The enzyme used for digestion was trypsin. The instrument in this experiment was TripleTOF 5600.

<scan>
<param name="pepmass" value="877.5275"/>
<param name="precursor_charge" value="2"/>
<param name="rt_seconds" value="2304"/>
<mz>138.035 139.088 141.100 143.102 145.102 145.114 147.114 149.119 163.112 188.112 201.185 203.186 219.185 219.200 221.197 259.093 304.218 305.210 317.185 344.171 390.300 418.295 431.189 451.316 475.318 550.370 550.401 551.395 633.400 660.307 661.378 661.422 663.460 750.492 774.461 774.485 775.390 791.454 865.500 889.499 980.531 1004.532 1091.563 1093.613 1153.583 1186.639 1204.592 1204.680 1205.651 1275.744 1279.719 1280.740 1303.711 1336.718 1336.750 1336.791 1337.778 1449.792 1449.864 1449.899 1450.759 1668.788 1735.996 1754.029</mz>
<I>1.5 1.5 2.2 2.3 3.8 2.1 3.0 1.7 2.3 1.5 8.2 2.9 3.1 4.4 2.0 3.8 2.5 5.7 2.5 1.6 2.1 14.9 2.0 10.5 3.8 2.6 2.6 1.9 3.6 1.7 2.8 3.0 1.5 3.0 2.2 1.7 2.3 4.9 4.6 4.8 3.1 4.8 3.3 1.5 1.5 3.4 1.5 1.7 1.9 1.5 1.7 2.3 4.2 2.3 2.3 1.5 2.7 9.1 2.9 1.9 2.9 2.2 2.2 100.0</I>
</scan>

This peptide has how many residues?
The peptide is 10 residues long.

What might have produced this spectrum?
(+304.21)-LGWIDDSIVK(+304.21)
How sure: 99%
Also possible: none in contention

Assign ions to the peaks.
305.210,cleaved tag
390.300,a1
418.295,b1
451.316,y1
475.318,b2
633.400,a3
663.460,y3
750.492,y4
774.485,b4
889.499,b5
1004.532,b6
1091.563,b7
1186.639,b8-18
1279.719,y8
1303.711,b9
1336.750,y9
1754.029,prec

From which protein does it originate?
3-dehydroquinate synthase, chloroplastic (Ahy_Scaffold1g107126, A0A444WUN5), residues 360 to 369.

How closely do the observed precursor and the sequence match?
The calculated value is m/z 877.5190, and the resulting error is +9.6 ppm.

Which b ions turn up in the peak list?
b1, b2, b4, b5, b6, b7 and b9.

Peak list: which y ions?
y1, y3, y4, y8 and y9.